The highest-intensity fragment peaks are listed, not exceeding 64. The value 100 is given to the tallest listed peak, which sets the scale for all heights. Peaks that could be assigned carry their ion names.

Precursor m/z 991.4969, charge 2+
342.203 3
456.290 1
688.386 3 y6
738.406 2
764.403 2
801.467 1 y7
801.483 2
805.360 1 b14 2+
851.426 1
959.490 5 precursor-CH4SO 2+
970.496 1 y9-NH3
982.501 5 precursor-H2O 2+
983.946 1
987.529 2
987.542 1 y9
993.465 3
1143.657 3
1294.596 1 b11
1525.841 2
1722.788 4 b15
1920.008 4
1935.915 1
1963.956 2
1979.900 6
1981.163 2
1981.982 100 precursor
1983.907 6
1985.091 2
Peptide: M(ox)KFTDDQIADIGEEIIK
Estimated probability: 0.90
Modified residues: oxidation on M1 | Chemical formula: C86H140N20O31S | Explained intensity: 73% | Bond coverage: 5 of 16 | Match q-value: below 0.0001 | Protein match: SUF system Fe-S cluster assembly protein (D1632_02565, A0A3M7LFK1) | Residues: 1-17 | Observed mass: 1980.979 Da | Order taken from the database: M1-I8, A9-D10, G12-E14, I16-K17

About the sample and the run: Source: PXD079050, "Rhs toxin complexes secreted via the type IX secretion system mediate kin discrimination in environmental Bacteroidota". The sample was obtained from Chryseobacterium nematophagum. Sample conditions: material: culture supernatant (secreted proteins); time: overnight culture; extract: TCA precipitation. The enzyme used for digestion was trypsin. Source instrument: timsTOF HT.